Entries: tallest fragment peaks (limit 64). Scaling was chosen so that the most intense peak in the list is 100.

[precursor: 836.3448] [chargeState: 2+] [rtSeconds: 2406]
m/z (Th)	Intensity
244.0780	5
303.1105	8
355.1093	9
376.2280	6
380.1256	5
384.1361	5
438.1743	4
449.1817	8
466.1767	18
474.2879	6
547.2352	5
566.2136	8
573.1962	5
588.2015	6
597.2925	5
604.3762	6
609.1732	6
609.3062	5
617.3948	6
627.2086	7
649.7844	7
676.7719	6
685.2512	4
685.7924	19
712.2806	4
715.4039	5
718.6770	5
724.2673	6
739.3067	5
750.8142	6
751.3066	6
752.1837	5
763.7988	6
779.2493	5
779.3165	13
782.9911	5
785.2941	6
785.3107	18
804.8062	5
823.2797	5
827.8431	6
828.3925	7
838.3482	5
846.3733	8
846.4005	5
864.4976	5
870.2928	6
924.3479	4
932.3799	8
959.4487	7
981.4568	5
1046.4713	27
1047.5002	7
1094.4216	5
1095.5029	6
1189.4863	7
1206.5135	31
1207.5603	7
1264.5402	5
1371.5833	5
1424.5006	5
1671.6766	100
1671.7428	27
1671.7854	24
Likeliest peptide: NGMYC[+57.0215]SLY[+79.9663]EVVEK
Probability correct: 99%
Modified residues: carbamidomethylation on C5 and phosphorylation on Y8
Calculated monoisotopic mass: 1670.6721 Da
Precursor error: +1.7 ppm
From protein: Protein TASOR (TASOR, Q9UK61)
Protein positions: 425-437
Species: Homo sapiens
Measured neutral mass: 1670.675 Da
Residues whose order the peaks leave open: Y8-E9, V10-K13
Peak annotations:
- y4, 474.2879
- y6, 846.3733
- y7, 959.4487
- y8, 1046.4713
- y9, 1206.5135
- y11++, 750.8142
- y12++, 779.3165
- b3, 303.1105
- b4, 466.1767
- y9-NH3, 1189.4863
- y10-NH3++, 676.7719
- b5-NH3, 609.1732
- parent-NH3++, 827.8431
- parent, 1671.6766
- SLY[+79.9663]E internal, 573.1962

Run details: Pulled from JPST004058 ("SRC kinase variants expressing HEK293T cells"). The sample comes from Homo sapiens. Protease used: trypsin.